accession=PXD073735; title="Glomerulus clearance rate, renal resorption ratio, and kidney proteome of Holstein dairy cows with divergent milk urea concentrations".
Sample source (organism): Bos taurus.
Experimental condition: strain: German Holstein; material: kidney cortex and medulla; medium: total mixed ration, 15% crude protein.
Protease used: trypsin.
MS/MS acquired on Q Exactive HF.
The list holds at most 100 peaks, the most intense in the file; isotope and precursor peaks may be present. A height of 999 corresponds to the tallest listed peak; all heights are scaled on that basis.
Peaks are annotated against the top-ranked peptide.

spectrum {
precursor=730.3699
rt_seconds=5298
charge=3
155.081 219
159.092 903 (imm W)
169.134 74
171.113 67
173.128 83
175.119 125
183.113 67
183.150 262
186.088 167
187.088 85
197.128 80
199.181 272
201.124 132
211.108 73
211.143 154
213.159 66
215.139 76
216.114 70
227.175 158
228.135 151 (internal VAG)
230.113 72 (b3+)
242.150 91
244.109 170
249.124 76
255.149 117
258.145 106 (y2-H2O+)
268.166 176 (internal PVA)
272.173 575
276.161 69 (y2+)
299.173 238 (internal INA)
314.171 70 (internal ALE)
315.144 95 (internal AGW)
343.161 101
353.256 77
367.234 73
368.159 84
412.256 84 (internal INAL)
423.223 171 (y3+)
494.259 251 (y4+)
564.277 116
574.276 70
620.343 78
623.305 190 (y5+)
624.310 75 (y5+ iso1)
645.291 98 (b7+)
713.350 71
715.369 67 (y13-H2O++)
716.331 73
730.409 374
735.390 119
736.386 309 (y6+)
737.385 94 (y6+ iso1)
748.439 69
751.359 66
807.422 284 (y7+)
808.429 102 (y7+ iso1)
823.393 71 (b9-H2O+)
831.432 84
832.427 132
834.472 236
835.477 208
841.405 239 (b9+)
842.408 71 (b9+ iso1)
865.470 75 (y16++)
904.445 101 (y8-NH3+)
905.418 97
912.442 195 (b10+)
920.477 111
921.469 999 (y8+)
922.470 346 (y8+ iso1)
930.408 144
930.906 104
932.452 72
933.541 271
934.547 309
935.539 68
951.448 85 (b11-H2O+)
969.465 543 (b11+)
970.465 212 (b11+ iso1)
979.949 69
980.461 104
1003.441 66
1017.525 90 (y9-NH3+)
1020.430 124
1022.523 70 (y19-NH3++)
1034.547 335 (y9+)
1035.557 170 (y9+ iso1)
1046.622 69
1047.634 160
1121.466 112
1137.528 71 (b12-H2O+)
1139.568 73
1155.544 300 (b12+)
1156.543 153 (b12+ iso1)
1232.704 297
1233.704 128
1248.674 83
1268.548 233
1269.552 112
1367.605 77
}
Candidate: GATDDKGPVAGWINALEAFQ(+0.98)K
Assignment confidence: 95%
Molecular formula: C98H149N25O32 | Theoretical neutral mass: 2188.0800 Da | Precursor error: +3.6 ppm | Matched intensity: 49% | Bonds covered: 14 of 20 | Source protein: Cytosolic non-specific dipeptidase (CNDP2, Q3ZC84) | Precursor neutral mass: 2188.088 Da | Residues whose order the peaks leave open: G1-T3, K6-G7, P8-V9, Q20-K21